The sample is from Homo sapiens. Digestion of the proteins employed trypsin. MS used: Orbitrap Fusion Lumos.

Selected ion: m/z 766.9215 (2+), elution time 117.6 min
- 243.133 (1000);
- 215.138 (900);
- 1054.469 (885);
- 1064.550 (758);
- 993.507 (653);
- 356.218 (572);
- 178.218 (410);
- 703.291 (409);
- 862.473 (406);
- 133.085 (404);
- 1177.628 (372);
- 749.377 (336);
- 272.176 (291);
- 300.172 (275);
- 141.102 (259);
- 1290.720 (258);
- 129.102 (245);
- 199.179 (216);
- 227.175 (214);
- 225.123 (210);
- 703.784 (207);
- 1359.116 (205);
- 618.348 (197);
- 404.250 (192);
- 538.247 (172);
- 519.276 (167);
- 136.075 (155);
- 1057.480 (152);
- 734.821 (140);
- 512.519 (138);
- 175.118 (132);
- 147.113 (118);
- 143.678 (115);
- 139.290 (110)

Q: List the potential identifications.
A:
1. EILLAMLMVDKEK	99%

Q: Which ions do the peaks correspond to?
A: y1-H2O (129.102) | y1 (147.113) | int. IL-CO (199.179) | a2 (215.138) | b2-H2O (225.123) | int. IL (227.175) | b2 (243.133) | b3 (356.218) | y3 (404.250) | y4 (519.276) | y5 (618.348) | y6 (749.377) | y7 (862.473) | y8 (993.507) | y9 (1064.550) | y10 (1177.628) | y11 (1290.720)

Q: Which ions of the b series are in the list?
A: b2 and b3.